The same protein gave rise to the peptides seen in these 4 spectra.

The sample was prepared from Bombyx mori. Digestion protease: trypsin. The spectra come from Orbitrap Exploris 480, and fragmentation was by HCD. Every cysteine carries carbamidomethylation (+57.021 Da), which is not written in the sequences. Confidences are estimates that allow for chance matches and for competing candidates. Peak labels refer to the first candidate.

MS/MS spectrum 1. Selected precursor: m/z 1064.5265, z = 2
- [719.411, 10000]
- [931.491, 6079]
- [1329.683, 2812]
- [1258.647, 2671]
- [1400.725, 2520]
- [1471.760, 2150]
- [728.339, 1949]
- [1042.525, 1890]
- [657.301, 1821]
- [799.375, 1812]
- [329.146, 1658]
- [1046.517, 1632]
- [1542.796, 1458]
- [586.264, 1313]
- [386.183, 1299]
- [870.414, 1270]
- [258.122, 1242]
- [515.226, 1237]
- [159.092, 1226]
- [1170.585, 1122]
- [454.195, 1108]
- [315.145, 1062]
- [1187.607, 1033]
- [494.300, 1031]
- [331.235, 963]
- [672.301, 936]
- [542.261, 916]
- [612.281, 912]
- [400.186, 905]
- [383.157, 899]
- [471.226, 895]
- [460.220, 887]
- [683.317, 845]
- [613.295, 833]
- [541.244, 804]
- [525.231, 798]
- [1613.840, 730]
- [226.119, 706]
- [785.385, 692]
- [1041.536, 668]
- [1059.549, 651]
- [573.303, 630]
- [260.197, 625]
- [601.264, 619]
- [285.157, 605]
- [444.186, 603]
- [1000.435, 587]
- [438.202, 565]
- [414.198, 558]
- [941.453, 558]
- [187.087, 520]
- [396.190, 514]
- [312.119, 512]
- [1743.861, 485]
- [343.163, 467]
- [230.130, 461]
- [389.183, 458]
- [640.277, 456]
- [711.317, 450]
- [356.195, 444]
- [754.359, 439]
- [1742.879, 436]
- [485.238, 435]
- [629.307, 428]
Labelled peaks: imm(W) at 159.09 | internal QP at 226.12 | a2 at 230.13 | b2 at 258.12 | y2 at 260.20 | internal AAAA at 285.16 | internal WQ at 315.15 | internal QEA at 329.15 | y3 at 331.24 | internal EAAA at 343.16 | b3 at 386.18 | internal PQY at 389.18 | internal QEAA at 400.19 | internal QPDP at 438.20 | internal WQE at 444.19 | internal PQYA at 460.22 | y4 at 494.30 | b4 at 515.23 | internal PQYAL at 573.30 | b5 at 586.26 | internal PDPQY at 601.26 | a6 at 629.31 | b6-NH3 at 640.28 | b6 at 657.30 | internal PDPQYA at 672.30 | b7-NH3 at 711.32 | y6 at 719.41 | b7 at 728.34 | b8 at 799.38 | b9 at 870.41 | y8 at 931.49 | b10 at 941.45 | y9-H2O at 1041.54 | y9-NH3 at 1042.53 | y9 at 1059.55 | y10-NH3 at 1170.59 | y10 at 1187.61 | y11 at 1258.65 | y12 at 1329.68 | y13 at 1400.73 | y14 at 1471.76 | y15 at 1542.80 | y16 at 1613.84 | y17 at 1742.88
Putative peptide: AWQEAAAAAAQQPDPQYALK
Match confidence: very strong

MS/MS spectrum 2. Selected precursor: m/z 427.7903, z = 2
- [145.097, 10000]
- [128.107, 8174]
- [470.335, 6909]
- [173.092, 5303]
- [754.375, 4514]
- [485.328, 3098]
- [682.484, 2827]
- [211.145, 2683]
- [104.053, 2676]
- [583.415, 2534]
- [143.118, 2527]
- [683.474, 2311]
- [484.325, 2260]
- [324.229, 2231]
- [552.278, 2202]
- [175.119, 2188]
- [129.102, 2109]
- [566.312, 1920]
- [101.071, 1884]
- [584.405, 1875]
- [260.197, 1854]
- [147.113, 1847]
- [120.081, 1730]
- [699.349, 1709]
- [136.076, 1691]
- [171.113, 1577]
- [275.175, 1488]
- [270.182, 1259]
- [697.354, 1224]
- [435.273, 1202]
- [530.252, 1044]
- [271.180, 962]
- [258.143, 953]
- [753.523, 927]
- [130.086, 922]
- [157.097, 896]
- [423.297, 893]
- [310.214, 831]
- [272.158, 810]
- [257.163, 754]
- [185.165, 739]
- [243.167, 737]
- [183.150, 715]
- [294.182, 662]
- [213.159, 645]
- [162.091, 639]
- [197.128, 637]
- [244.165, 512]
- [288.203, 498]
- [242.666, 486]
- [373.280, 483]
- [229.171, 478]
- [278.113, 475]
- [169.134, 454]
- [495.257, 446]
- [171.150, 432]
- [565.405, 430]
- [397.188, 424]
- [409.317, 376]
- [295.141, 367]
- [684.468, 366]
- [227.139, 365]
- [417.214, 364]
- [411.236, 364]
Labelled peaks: y1-H2O at 129.10 | y1-NH3 at 130.09 | a2 at 145.10 | y1 at 147.11 | b2 at 173.09 | y2-NH3 at 243.17 | a3 at 244.17 | y2 at 260.20 | b3 at 272.16 | internal VLP at 310.21 | internal LPL at 324.23 | y3 at 373.28 | internal VLPL at 423.30 | y4 at 470.34 | y5 at 583.42 | y6 at 682.48 | y7 at 753.52
Putative peptide: TAVLPLIK
Match confidence: very strong

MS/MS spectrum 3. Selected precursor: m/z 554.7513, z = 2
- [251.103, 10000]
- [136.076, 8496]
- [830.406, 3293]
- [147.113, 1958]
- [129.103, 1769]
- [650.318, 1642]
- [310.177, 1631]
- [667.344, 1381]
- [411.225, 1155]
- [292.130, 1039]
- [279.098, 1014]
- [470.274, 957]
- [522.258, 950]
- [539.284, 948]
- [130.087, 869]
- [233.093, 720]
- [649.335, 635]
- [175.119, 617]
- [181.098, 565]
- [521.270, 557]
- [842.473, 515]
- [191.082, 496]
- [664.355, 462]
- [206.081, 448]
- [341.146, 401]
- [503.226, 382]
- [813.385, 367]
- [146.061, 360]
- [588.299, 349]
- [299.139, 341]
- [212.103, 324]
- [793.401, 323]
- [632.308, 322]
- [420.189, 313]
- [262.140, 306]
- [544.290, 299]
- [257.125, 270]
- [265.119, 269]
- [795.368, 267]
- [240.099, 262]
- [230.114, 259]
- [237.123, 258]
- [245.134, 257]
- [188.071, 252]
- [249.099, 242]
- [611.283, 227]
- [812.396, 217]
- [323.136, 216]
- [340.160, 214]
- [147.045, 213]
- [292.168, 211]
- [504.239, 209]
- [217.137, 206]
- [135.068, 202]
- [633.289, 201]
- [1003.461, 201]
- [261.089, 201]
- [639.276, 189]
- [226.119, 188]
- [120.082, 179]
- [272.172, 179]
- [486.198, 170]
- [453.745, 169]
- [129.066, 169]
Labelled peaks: y1-H2O at 129.10 | y1-NH3 at 130.09 | imm(Y) at 136.08 | y1 at 147.11 | internal QT-H2O at 212.10 | internal QT at 230.11 | internal TY-CO at 237.12 | a2 at 251.10 | internal QQ at 257.13 | b2-H2O at 261.09 | internal TY at 265.12 | b2 at 279.10 | internal YQ at 292.13 | y2-H2O at 292.17 | y2 at 310.18 | y3 at 411.23 | internal YQQ at 420.19 | y4-H2O at 521.27 | y4-NH3 at 522.26 | y4 at 539.28 | y5-H2O at 649.34 | y5-NH3 at 650.32 | y5 at 667.34 | y6-H2O at 812.40 | y6-NH3 at 813.39 | y6 at 830.41
Putative peptide: DYYQQTYK
Match confidence: very strong

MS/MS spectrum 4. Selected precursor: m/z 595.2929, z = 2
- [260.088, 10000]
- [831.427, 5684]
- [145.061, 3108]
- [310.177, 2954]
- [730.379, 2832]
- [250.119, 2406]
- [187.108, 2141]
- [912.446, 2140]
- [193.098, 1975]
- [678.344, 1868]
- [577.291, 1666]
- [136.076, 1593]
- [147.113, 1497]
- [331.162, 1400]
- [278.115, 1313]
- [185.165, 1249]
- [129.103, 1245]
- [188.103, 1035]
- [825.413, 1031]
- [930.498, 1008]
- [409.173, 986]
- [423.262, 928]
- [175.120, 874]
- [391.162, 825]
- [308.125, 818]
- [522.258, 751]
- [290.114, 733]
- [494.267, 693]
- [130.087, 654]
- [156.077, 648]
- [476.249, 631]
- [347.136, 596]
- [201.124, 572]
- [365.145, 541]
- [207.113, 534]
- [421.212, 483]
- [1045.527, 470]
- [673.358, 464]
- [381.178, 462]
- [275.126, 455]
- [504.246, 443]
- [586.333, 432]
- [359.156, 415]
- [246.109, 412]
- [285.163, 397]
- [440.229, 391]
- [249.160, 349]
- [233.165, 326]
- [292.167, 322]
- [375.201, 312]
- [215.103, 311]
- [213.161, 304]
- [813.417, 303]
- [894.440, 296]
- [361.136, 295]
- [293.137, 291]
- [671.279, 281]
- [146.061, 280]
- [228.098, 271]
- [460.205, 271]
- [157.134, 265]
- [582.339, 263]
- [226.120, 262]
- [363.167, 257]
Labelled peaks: y1-H2O at 129.10 | y1-NH3 at 130.09 | imm(Y) at 136.08 | b2 at 145.06 | y1 at 147.11 | internal DV-CO at 187.11 | internal VT at 201.12 | internal DV at 215.10 | internal TGS-H2O at 228.10 | internal TGS at 246.11 | b3 at 260.09 | internal GSY-H2O at 290.11 | y2-H2O at 292.17 | internal GSY at 308.13 | y2 at 310.18 | a4 at 331.16 | b4 at 359.16 | internal TGSY at 409.17 | internal GSYI at 421.21 | y3 at 423.26 | b5 at 460.21 | y5 at 673.36 | y6 at 730.38 | y7-H2O at 813.42 | y7 at 831.43 | y8 at 930.50 | y9 at 1045.53
Putative peptide: SGDVTGSYIYK
Match confidence: very strong

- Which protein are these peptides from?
  Putative cuticle protein (BmorCPR148, C0H6Z0).

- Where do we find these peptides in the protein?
  TAVLPLIK (52-59), SGDVTGSYIYK (127-137), AWQEAAAAAAQQPDPQYALK (185-204), DYYQQTYK (209-216).

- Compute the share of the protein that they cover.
  47 of 363 residues, which is 13%.